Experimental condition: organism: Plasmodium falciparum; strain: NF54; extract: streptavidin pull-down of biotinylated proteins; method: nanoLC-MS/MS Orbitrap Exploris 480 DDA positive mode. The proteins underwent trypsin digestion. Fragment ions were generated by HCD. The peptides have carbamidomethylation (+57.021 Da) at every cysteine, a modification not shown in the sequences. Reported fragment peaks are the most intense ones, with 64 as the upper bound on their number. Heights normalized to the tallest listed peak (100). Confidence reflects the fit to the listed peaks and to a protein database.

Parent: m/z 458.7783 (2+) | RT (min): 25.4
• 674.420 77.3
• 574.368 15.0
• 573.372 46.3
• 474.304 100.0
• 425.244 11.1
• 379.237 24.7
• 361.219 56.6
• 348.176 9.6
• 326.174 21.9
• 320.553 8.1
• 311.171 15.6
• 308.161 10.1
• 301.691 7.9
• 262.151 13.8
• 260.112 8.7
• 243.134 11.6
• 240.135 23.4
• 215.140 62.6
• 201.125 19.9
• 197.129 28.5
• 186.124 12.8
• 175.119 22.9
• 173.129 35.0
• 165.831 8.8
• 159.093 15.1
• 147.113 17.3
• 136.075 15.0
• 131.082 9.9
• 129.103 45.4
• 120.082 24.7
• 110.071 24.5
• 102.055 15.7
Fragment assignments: a1 at 102.055, internal TV-28 at 173.129, y1 at 175.119, internal TV at 201.125, a2 at 215.140, b2 at 243.134, y2 at 262.151, b3-18 at 326.174, y3 at 361.219, b4-18 at 425.244, y4 at 474.304, y5 at 573.372, y6 at 674.420
Proposed peptide: ELTVIVSR [near certain]
PTMs: none
Calculated monoisotopic mass: 915.5389 Da
Residues whose order the peaks leave open: E1-L2